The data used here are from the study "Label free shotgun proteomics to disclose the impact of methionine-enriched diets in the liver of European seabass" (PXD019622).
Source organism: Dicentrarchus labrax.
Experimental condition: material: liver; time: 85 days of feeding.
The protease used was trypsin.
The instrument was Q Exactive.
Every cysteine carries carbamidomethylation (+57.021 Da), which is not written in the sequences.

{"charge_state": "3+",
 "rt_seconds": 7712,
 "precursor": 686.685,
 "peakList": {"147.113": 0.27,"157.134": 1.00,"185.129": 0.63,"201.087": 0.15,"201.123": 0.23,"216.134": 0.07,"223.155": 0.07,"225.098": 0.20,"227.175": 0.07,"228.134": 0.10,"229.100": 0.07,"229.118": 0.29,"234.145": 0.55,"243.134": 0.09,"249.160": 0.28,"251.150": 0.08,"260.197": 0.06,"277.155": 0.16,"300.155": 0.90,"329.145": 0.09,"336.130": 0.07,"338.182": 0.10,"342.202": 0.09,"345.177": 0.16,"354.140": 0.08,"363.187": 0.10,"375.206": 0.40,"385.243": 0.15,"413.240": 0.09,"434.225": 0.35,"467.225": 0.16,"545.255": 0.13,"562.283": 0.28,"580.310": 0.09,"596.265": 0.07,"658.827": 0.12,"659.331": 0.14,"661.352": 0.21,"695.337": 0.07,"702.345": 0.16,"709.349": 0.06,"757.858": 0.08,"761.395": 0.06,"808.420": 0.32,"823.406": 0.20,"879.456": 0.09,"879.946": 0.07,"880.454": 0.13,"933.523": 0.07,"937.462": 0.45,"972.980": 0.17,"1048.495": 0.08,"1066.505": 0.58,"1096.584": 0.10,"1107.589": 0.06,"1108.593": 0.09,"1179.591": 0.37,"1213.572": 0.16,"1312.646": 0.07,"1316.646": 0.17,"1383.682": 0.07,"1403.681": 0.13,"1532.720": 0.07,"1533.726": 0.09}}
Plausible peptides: {"LADLLESHLEEFVQAESK": "confident, 99%"}
Modified residues: none
Elemental formula: C91H144N22O32
Intensity explained: 87%
Bond coverage: 17 of 17
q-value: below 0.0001
Protein: 2-aminomuconic semialdehyde dehydrogenase (aldh8a1, A0A8C4E694)
Residues: 75-92
Neutral mass: 2057.033 Da
Assigned peaks: y1 (147.11), a2 (157.13), b2 (185.13), int. AE (201.09), int. DL-CO (201.12), y2-H2O (216.13), int. HL-CO (223.16), int. SH (225.10), int. LL (227.18), int. VQ (228.13), int. DL (229.12), y2 (234.15), int. LE (243.13), int. HL (251.15), b3 (300.16), int. QAE (329.15), int. ESH-H2O (336.13), int. SHL (338.18), int. DLL (342.20), y3-H2O (345.18), int. ESH (354.14), y3 (363.19), int. FVQ (375.21), a4 (385.24), b4 (413.24), y4 (434.23), int. LESH (467.23), y5-NH3 (545.26), y5 (562.28), y11²⁺ (658.83), y11²⁺ isotope (659.33), y6 (661.35), y12²⁺ (702.35), y13-H2O²⁺ (757.86), y7 (808.42), y14²⁺ (823.41), b8 (879.46), y15²⁺ (879.95), y15²⁺ isotope (880.45), y8 (937.46), y17²⁺ (972.98), y9-H2O (1048.50), y9 (1066.51), y10 (1179.59), y11 (1316.65), y12 (1403.68), y13 (1532.72), y13 isotope (1533.73)